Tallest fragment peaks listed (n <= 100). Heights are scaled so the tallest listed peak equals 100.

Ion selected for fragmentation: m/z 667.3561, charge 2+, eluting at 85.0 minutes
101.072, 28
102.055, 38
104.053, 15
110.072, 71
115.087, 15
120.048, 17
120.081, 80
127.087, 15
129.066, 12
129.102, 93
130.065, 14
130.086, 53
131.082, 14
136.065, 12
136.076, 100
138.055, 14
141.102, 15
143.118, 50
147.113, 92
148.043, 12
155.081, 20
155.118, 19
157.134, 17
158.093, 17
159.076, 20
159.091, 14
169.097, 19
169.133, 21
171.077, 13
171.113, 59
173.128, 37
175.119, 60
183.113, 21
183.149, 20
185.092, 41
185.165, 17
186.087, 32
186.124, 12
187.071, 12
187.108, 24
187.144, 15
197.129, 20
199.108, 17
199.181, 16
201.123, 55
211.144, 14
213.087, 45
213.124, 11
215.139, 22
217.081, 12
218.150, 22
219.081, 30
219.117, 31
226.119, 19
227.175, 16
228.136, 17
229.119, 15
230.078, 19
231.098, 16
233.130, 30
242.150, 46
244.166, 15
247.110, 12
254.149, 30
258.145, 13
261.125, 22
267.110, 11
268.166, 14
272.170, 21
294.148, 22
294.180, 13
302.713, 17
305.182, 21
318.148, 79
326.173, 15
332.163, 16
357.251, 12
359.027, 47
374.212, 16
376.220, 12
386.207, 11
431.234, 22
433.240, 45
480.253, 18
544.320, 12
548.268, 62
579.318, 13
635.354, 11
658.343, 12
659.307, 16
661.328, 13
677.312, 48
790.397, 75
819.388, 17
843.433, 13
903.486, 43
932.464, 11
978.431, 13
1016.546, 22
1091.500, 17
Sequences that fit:
1. VAM[Oxidation]LLLEN[Deamidated]GASAK (99%)
Chemical formula: C57H100N14O20S; Theoretical neutral mass: 1332.6959 Da; Precursor mass error: +1.3 ppm; Matched intensity: 38%; Bond coverage: 11 of 12; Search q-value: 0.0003; Protein: AO13 ankyrin (unc-44, Q17343); Taxon: Caenorhabditis elegans
Interpreted peaks: 102.055 E immonium, 104.053 M immonium, 129.102 y1-H2O+, 130.086 y1-NH3+, 143.118 a2+, 147.113 y1+, 171.113 b2+, 201.123 y2-NH3+, 218.150 y2+, 254.149 b3-CH4SO+, 305.182 y3+, 318.148 b3+, 332.163 int(AM[Oxidation]L), 374.212 int(M[Oxidation]LL), 376.220 y4+, 431.234 b4+, 433.240 y5+, 544.320 b5+, 548.268 y6+, 635.354 precursor-CH4SO++, 658.343 precursor-H2O++, 659.307 y7-H2O+, 677.312 y7+, 790.397 y8+, 903.486 y9+

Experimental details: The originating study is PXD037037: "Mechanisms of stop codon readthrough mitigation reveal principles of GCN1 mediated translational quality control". The study covers Caenorhabditis elegans and Homo sapiens. Protein cleavage by trypsin. Run on Q Exactive HF, fragmented with HCD.